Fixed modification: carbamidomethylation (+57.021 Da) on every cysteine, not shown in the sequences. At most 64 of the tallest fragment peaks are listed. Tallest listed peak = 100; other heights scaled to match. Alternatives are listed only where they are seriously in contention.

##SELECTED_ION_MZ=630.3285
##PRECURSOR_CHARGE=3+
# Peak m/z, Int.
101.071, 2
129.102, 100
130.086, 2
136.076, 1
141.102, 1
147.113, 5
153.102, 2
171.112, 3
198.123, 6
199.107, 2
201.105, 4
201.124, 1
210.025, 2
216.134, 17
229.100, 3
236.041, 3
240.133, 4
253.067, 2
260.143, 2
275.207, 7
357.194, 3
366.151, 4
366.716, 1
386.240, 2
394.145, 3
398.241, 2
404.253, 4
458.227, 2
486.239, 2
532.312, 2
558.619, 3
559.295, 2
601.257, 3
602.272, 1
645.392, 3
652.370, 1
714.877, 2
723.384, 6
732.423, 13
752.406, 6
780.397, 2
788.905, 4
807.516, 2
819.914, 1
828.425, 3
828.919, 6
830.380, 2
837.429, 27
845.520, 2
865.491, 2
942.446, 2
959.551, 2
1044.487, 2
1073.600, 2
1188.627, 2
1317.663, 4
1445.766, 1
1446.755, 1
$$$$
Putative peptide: SKPMKEDNNLSLQEKK
Match probability: 99%
Modifications: none
Molecular formula: C79H137N23O28S
Matched intensity: 83%
Bonds covered: 14 of 15
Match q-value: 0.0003
Species: Mus musculus
Precursor neutral mass: 1887.964 Da
Order not shown by the fragments: S1-K2
Interpreted peaks: 101.071 imm. Q; 129.102 y(1)-H2O; 130.086 y(1)-NH3; 147.113 y(1); 198.123 b(2)-H2O; 199.107 b(2)-NH3; 201.105 int(PM-CO); 201.124 int(LS); 216.134 b(2); 229.100 int(PM); 260.143 int(MK); 275.207 y(2); 357.194 int(KPM); 366.716 y(6)++; 386.240 y(3)-H2O; 404.253 y(3); 458.227 int(SLQE); 486.239 int(PMKE); 532.312 y(4); 558.619 y(14)+++; 645.392 y(5); 714.877 y(12)-NH3++; 723.384 y(12)++; 732.423 y(6); 780.397 y(13)-NH3++; 788.905 y(13)++; 828.425 y(14)-H2O++; 828.919 y(14)-NH3++; 837.429 y(14)++; 845.520 y(7); 959.551 y(8); 1044.487 b(9); 1073.600 y(9); 1188.627 y(10); 1317.663 y(11); 1445.766 y(12)

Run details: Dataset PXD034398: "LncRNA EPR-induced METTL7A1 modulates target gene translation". Species: Mus musculus. The study examines how the lncRNA EPR induces Mettl7a1 in mouse mammary gland cells and what METTL7A1 does in the cytoplasm. Mass spectrometry identified proteins co-purifying with FLAG-tagged METTL7A1 in NMuMG cells compared with mock cells, pointing to translation initiation factors and RNA-binding proteins. Cleaved with trypsin. MS used: Q Exactive.